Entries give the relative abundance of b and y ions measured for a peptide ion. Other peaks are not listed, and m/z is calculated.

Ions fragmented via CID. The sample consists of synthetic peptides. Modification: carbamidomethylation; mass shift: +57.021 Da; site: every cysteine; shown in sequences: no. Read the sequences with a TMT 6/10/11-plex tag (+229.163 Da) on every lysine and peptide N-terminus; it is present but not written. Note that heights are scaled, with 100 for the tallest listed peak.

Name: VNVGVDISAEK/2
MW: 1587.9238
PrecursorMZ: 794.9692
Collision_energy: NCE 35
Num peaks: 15
329.239 21 b1
376.276 4 y1
443.282 34 b2
542.350 21 b3
599.371 20 b4
663.387 9 y4
698.440 20 b5
776.472 100 y5
813.467 82 b6
891.498 30 y6
990.567 10 y7
1047.588 54 y8
1146.657 14 y9
1213.663 1 b10
1260.700 33 y10

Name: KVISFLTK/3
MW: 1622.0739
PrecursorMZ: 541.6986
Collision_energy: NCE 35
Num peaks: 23
188.642 1 y1 2+
294.218 29 b1 2+
343.752 63 b2 2+
376.276 22 y1
400.294 100 b3 2+
443.810 72 b4 2+
477.323 69 y2
517.344 71 b5 2+
518.834 1 y7 2+
573.886 49 b6 2+
587.428 5 b1
590.407 35 y3
624.410 17 b7 2+
686.497 4 b2
737.476 23 y4
799.581 5 b3
824.508 55 y5
886.613 3 b4
937.592 12 y6
1033.681 3 b5
1036.660 5 y7
1146.765 3 b6
1247.813 2 b7

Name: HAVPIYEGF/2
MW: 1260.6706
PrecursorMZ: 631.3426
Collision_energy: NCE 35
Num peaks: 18
223.108 2 y2
317.697 1 b4 2+
352.150 4 y3
367.229 2 b1
374.239 9 b5 2+
438.266 4 b2
455.771 15 b6 2+
515.214 14 y4
520.292 68 b7 2+
537.335 100 b3
548.803 93 b8 2+
725.350 56 y6
747.471 34 b5
824.419 2 y7
895.456 1 y8
910.535 19 b6
1039.577 3 b7
1096.599 1 b8

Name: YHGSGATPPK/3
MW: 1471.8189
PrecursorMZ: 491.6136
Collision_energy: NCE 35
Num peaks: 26
237.168 10 y2 2+
285.694 84 y3 2+
294.161 2 b3 2+
336.218 6 y4 2+
337.677 2 b4 2+
366.187 3 b5 2+
371.737 1 y5 2+
376.276 28 y1
400.247 3 y6 2+
401.706 41 b6 2+
443.763 52 y7 2+
452.230 71 b7 2+
472.274 11 y8 2+
473.328 70 y2
500.756 5 b8 2+
530.292 2 b2
540.804 3 y9 2+
549.282 3 b9 2+
570.381 63 y3
587.314 100 b3
671.429 12 y4
674.346 1 b4
742.466 1 y5
802.405 4 b6
886.520 3 y7
903.452 25 b7

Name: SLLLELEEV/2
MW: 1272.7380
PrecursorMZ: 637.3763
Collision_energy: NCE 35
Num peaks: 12
247.129 20 y2
376.171 20 y3
430.286 10 b2
489.255 40 y4
543.370 25 b3
618.298 40 y5
656.454 40 b4
731.382 10 y6
785.497 100 b5
898.581 85 b6
1027.624 95 b7
1156.666 10 b8

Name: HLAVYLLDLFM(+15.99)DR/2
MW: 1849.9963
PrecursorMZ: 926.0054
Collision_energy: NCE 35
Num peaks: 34
290.146 1 y2
367.229 27 b1
437.181 3 y3
463.226 2 y7 2+
463.787 2 b6 2+
480.313 35 b2
519.768 2 y8 2+
520.329 7 b7 2+
551.350 48 b3
577.842 12 b8 2+
584.250 5 y4
601.300 1 y9 2+
634.384 22 b9 2+
650.419 50 b4
686.352 3 y11 2+
697.334 69 y5
707.918 5 b10 2+
742.895 3 y12 2+
781.436 30 b11 2+
812.361 22 y6
813.482 60 b5
838.950 10 b12 2+
926.566 6 b6
1038.529 15 y8
1039.650 26 b7
1154.677 100 b8
1201.592 32 y9
1267.761 16 b9
1300.661 20 y10
1371.698 28 y11
1414.830 6 b10
1484.782 23 y12
1561.865 1 b11
1676.892 12 b12

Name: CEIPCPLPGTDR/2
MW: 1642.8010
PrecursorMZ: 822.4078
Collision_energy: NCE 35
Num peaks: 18
390.201 12 b1
391.194 4 y3
448.215 2 y4
519.243 77 b2
545.268 20 y5
632.328 67 b3
658.352 2 y6
729.380 3 b4
755.405 15 y7
889.411 12 b5
915.435 4 y8
986.464 3 b6
1012.488 100 y9
1099.548 27 b7
1125.572 22 y10
1253.622 1 b9
1254.615 7 y11
1469.697 14 b11

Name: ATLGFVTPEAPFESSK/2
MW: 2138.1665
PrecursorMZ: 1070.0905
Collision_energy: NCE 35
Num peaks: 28
376.276 3 y1
402.255 6 b2
463.308 3 y2
515.339 9 b3
550.340 11 y3
572.361 17 b4
661.346 1 y10 2+
679.382 3 y4
719.429 37 b5
818.497 44 b6
826.451 2 y5
919.545 54 b7
923.504 41 y6
994.541 24 y7
1123.583 4 y8
1145.640 14 b9
1216.677 16 b10
1220.636 100 y9
1321.684 49 y10
1420.752 20 y11
1460.799 2 b12
1567.821 7 y12
1589.841 5 b13
1624.842 14 y13
1676.873 1 b14
1737.926 4 y14
1763.905 1 b15
1838.974 4 y15